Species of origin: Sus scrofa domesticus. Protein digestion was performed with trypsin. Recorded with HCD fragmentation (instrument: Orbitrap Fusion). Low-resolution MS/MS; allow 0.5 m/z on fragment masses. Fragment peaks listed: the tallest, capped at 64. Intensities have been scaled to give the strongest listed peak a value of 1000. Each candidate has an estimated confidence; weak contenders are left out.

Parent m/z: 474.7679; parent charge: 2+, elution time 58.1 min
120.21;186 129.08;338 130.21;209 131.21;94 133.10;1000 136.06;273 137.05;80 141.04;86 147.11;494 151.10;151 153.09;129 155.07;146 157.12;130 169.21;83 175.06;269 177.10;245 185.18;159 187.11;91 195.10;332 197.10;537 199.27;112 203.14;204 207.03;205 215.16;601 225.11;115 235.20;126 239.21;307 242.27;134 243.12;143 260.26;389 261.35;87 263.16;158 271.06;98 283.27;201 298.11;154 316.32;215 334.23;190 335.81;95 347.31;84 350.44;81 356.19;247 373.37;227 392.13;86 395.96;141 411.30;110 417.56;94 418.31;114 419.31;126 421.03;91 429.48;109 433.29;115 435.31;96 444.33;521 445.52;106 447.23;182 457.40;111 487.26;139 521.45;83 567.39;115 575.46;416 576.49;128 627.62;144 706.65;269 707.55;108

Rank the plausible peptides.
ELMMALLK 99%

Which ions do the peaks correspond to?
215.16 [a2], 444.33 [y4], 147.11 [y1], 575.46 [y5], 260.26 [y2], 129.08 [y1-H2O], 356.19 [b3-H2O], 373.37 [y3], 243.12 [b2], 487.26 [b4-H2O], 242.27 [y2-H2O], 576.49 [y5 M+1], 225.11 [b2-H2O], 445.52 [y4 M+1]

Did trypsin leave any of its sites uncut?
The peptide contains none.

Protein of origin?
SH3 domain-binding protein 4 (A0A8D0T1X8), residues 876 to 883 (shared; other genes: 14).

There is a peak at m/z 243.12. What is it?
The ion b2 accounts for m/z 243.12: the first 2 residues (EL), charge 1+.